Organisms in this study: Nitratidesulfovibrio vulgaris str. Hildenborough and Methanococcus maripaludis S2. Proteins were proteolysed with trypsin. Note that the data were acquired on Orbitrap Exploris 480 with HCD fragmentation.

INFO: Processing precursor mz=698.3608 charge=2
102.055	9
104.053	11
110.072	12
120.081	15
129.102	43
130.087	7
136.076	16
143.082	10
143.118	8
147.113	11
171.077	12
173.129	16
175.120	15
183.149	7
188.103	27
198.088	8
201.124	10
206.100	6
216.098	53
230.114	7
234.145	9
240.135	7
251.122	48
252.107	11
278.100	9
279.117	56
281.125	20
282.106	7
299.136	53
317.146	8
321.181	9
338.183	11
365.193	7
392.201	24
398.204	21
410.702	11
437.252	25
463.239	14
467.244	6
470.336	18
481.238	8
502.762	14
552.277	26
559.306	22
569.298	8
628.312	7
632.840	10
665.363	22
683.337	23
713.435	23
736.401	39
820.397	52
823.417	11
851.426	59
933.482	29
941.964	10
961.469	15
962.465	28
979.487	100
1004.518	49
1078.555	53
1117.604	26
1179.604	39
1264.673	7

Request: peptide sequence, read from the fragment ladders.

For precursor m/z 698.3608 and charge 2+: neutral mass 1394.707 Da.

With water plus a proton (19.018) as the starting point, the y ladder from the C-terminus reads:
y1 147.113: +128.095 = K
y2 234.145: +87.032 = S
y3 321.181: +87.036 = S
y5 569.298: +248.117 = perhaps F + T (order unknown)
y6 683.337: +114.039 = N
y7 820.397: +137.060 = H
y8 933.482: +113.085 = L/I
y9 1004.518: +71.036 = A
y10 1117.604: +113.086 = L/I
y11 1264.673: +147.069 = F
Delta mass, final y ion to intact peptide (MH+): 131.04 = M

For the b series, read from the N-terminus and start from a proton (1.007):
b2 279.117: +278.110 = perhaps D + Y, or F + M (order unknown)
b3 392.201: +113.084 = L/I
b4 463.239: +71.038 = A

These singly charged ions give only part of the sequence: MFLALHN<248.117>SSK. L is written for L/I.

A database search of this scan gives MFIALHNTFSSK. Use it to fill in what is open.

248.117 Da is TF, whose residues add up to 248.116.
Whole peptide: calculated 1394.702 Da, measured 1394.707.

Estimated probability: 0.99
Marked peaks:
104.053: imm(M)
110.072: imm(H)
120.081: imm(F)
129.102: y1-H2O
130.087: y1-NH3
147.113: y1
234.145: y2
251.122: a2
279.117: b2
321.181: y3
365.193: internal-LHN
392.201: b3
410.702: y7^2+
463.239: b4
467.244: y8^2+
502.762: y9^2+
559.306: y10^2+
569.298: y5
632.840: y11^2+
683.337: y6
820.397: y7
933.482: y8
1004.518: y9
1117.604: y10
1264.673: y11